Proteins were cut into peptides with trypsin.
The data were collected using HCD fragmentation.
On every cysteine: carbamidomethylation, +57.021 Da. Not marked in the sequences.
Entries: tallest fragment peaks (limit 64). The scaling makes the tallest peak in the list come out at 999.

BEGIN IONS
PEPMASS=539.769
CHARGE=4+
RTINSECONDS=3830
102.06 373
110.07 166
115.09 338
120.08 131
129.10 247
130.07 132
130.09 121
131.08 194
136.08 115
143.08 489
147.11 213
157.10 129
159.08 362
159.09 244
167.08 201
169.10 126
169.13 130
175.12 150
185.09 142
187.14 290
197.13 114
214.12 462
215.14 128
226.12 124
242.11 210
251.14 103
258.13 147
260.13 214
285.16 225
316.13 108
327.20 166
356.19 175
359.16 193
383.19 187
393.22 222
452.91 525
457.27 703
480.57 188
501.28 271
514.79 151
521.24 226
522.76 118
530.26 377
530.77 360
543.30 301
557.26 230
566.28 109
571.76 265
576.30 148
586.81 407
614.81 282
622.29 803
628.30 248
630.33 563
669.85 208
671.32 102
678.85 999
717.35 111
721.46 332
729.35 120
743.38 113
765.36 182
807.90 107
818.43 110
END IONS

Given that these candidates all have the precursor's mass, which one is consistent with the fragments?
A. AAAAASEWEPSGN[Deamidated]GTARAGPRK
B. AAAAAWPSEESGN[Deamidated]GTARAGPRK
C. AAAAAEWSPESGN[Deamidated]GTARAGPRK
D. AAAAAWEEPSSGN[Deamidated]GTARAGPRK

Option D, AAAAAWEEPSSGN[Deamidated]GTARAGPRK. The counts of b and y ions that match are 9 for A, 10 for B, 11 for C and 15 for D.

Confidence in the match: 0.99
Peak assignments: {"y(1)": 147.11, "y(9)²⁺": 457.27, "y(10)²⁺": 514.79, "y(11)²⁺": 543.30, "y(12)²⁺": 586.81, "y(13)²⁺": 630.33, "y(14)²⁺": 678.85, "y(14)³⁺": 452.91, "y(15)²⁺": 743.38, "y(16)²⁺": 807.90, "b(2)": 143.08, "b(3)": 214.12, "b(4)": 285.16, "b(5)": 356.19, "b(7)": 671.32, "y(1)-H2O": 129.10, "y(1)-NH3": 130.09, "y(14)-H2O²⁺": 669.85, "a(2)": 115.09, "int GT-CO": 131.08, "int PS-CO": 157.10, "int GT": 159.08, "int PS-H2O": 167.08, "int PS": 185.09, "int AGP": 226.12, "int AW": 258.13, "int WE": 316.13, "immonium E": 102.06, "immonium W": 159.09}